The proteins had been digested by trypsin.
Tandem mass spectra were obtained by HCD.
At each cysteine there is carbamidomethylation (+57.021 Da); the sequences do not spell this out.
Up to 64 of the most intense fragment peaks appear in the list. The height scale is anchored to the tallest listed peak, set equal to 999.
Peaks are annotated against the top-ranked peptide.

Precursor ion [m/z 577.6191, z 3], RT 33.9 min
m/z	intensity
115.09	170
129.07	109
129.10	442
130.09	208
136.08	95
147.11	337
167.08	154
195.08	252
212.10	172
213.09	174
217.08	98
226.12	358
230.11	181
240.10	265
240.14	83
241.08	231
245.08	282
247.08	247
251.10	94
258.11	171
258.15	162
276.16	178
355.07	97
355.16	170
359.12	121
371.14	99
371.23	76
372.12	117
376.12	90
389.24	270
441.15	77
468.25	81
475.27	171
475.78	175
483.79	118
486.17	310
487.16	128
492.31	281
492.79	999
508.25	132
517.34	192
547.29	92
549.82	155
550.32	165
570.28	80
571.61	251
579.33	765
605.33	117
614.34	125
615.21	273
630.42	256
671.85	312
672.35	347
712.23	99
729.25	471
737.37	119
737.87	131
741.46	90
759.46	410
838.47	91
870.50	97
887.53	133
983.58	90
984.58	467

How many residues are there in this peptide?
Residues: 14.

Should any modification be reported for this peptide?
Yes, the peptide has deamidation on Q9.

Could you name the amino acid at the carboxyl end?
That is lysine (K).

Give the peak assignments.
m/z 129.10: y(1)-H2O
m/z 130.09: y(1)-NH3
m/z 147.11: y(1)
m/z 212.10: internal NP
m/z 217.08: internal DE-CO
m/z 226.12: internal PQ
m/z 230.11: a(2)
m/z 240.10: b(2)-H2O
m/z 241.08: b(2)-NH3
m/z 245.08: internal DE
m/z 247.08: internal MD
m/z 258.11: b(2)
m/z 258.15: y(2)-H2O
m/z 276.16: y(2)
m/z 355.16: internal PQQ(deam)
m/z 359.12: internal DEN
m/z 371.14: b(3)-H2O
m/z 371.23: y(3)-H2O
m/z 372.12: b(3)-NH3
m/z 376.12: internal EMD
m/z 389.24: y(3)
m/z 468.25: internal PQQ(deam)L
m/z 483.79: y(8)-H2O(2+)
m/z 486.17: b(4)-H2O
m/z 492.79: y(8)(2+)
m/z 517.34: y(4)
m/z 549.82: y(9)(2+)
m/z 550.32: y(9)(2+) iso1
m/z 571.61: parent-H2O(3+)
m/z 605.33: y(10)-H2O(2+)
m/z 614.34: y(10)(2+)
m/z 615.21: b(5)-H2O
m/z 630.42: y(5)
m/z 671.85: y(11)(2+)
m/z 672.35: y(11)(2+) iso1
m/z 729.25: b(6)-H2O
m/z 737.37: y(12)(2+)
m/z 737.87: y(12)(2+) iso1
m/z 741.46: y(6)-H2O
m/z 759.46: y(6)
m/z 870.50: y(7)-NH3
m/z 887.53: y(7)
m/z 984.58: y(8)

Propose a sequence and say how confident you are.
1. QEMDENPQQ(deam)LKLEK, probability 98%

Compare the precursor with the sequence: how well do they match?
Calculated m/z: 577.6137; error: +9.4 ppm.

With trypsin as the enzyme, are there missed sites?
1 found, after K11.

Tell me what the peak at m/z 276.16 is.
Peak m/z 276.16 -> y(2): the last 2 residues (EK), charge 1+.

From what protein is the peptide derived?
B-cell antigen receptor complex-associated protein beta chain (CD79B, P40259), residues 80 to 93.